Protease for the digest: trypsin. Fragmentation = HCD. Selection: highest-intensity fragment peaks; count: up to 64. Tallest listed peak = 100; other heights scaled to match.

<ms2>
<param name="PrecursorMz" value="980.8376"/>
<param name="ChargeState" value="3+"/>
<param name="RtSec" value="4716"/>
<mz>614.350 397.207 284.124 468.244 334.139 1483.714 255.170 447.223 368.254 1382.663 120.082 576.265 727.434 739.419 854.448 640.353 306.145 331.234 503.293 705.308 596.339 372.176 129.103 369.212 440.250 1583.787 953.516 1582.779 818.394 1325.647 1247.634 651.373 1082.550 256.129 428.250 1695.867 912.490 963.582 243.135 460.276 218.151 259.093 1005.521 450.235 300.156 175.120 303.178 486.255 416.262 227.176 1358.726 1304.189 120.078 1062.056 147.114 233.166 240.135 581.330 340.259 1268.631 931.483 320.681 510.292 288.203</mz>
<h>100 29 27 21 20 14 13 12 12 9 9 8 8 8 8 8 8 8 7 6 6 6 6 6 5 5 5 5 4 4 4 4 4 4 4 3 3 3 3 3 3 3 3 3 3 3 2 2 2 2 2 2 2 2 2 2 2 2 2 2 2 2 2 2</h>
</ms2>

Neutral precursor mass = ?
Neutral mass = 3 × (m/z − 1.00728) = 2939.491 Da.

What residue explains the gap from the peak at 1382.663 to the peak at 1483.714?
Gap: 101.051 | Match: threonine (T) | Residue mass: 101.048

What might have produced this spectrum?
[Acetyl]-SGFLEELLGEKLVTGGGEEVDVHSLGAR
Probability correct: 0.99

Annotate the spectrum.
- 334.139: b3
- 1483.714: y15
- 447.223: b4
- 1382.663: y14
- 120.082: imm. F
- 576.265: b5
- 739.419: y7
- 854.448: y8
- 640.353: y6
- 306.145: a3
- 503.293: y5
- 705.308: b6
- 372.176: int. LEE
- 1583.787: y16 isotope
- 953.516: y9
- 1582.779: y16
- 818.394: b7
- 1325.647: y13
- 1247.634: y24++
- 1082.550: y10
- 428.250: int. LGEK
- 1695.867: y17
- 912.490: y18++
- 1005.521: y20++
- 300.156: int. LGE
- 175.120: y1
- 303.178: y3
- 416.262: y4
- 1358.726: b12
- 1304.189: y25++
- 1062.056: y21++
- 1268.631: y12
- 931.483: b8
- 320.681: y6++